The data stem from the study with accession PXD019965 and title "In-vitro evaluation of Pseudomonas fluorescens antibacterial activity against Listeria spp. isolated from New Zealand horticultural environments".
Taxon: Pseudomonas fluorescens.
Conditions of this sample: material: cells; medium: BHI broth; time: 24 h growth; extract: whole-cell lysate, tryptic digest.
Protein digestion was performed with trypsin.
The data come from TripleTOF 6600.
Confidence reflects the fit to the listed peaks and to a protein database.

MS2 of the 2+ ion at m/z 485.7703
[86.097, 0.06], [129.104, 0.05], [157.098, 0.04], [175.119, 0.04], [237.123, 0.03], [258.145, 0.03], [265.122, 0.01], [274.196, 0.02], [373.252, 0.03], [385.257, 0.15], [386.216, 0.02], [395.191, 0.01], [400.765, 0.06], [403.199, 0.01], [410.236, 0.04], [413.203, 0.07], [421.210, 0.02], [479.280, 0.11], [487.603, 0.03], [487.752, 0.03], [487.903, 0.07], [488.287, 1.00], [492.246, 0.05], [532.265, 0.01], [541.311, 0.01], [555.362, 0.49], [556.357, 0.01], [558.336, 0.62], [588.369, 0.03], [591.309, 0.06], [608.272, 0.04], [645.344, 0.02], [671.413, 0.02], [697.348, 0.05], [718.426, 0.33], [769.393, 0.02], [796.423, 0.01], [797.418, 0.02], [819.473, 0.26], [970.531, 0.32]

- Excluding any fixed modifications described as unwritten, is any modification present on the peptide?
  Yes, specifically cyclisation to pyroglutamate on the N-terminus.

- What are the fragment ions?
  86.097 immonium L/I, 175.119 y1, 373.252 y3, 395.191 b4-H2O, 413.203 b4, 541.311 y5-NH3, 558.336 y5, 671.413 y6, 697.348 b7, 796.423 b8, 970.531 p

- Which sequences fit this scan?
  [Gln->pyro-Glu]-QSTIANVVR
Probability correct: 0.99
Other contenders: nothing close

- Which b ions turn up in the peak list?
  b4, b7 and b8.